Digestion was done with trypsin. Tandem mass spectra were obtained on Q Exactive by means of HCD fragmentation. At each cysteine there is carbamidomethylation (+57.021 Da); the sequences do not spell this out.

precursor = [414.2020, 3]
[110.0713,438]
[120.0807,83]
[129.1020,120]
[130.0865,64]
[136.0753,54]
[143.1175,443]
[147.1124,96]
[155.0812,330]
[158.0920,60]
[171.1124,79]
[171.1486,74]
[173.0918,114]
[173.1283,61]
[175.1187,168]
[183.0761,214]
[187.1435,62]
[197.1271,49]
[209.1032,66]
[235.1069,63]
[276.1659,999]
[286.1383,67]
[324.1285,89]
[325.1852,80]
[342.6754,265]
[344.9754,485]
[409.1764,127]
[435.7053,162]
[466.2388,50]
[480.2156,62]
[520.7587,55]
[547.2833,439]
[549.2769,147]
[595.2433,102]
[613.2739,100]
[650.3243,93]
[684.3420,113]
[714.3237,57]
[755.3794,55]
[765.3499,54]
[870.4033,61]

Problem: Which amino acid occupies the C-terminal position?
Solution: R, that is, arginine.

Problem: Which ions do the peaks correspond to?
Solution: 175.1187 y1, 276.1659 y2, 547.2833 y5, 684.3420 y6, 342.6754 y6(2+), 755.3794 y7, 870.4033 y8, 435.7053 y8(2+), 520.7587 y10(2+), 158.0920 y1-NH3, 183.0761 b2-H2O, 173.0918 a2, 143.1175 GI-CO internal, 171.1124 GI internal, 209.1032 AH internal, 286.1383 GID internal, 324.1285 DAH internal, 110.0713 imm H

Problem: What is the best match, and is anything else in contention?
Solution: EAGIDAHGVDTR - high, 99%